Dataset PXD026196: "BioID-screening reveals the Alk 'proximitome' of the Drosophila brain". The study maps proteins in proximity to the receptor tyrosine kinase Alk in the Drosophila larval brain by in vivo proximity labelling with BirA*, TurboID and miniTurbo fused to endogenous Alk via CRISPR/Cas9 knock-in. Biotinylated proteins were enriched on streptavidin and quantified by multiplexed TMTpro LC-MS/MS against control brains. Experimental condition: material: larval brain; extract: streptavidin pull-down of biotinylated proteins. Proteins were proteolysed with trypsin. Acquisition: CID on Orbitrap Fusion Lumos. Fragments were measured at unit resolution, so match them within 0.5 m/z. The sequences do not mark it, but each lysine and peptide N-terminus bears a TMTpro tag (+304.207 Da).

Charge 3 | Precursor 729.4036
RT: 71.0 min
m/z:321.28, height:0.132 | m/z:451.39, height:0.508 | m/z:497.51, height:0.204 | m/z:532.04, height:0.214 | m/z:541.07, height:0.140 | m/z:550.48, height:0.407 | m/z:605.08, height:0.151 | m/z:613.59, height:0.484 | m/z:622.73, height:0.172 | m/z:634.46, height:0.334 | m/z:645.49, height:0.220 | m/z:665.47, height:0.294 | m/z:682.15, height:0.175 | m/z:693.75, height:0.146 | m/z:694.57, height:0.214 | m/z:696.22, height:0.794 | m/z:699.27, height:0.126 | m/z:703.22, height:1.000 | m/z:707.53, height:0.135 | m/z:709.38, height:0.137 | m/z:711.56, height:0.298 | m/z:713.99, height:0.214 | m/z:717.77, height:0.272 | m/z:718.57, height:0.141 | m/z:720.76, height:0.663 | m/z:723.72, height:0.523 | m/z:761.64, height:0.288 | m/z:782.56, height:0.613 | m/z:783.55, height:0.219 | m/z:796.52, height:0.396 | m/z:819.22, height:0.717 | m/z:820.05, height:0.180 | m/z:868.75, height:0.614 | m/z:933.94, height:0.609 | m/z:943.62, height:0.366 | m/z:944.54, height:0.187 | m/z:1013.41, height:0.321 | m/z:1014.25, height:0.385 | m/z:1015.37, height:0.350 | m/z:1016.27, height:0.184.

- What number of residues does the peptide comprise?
  A total of 13 residues.

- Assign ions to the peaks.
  {"703.22": "y9^2+", "696.22": "b9^2+", "819.22": "b11^2+", "868.75": "b12^2+", "782.56": "b4", "723.72": "parent-18^3+", "451.39": "y1", "613.59": "b8-18^2+", "550.48": "y2", "796.52": "y4", "943.62": "y5", "665.47": "y3", "761.64": "b10^2+", "645.49": "b3", "783.55": "b4 isotope", "532.04": "b7-18^2+", "497.51": "b6^2+", "944.54": "y5 isotope", "622.73": "b8^2+", "541.07": "b7^2+"}

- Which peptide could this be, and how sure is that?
  1) LVQHPNSYFMDVK 0.99

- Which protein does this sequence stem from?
  40S ribosomal protein S27 (RpS27, Q9VBU9), residues 24 to 36.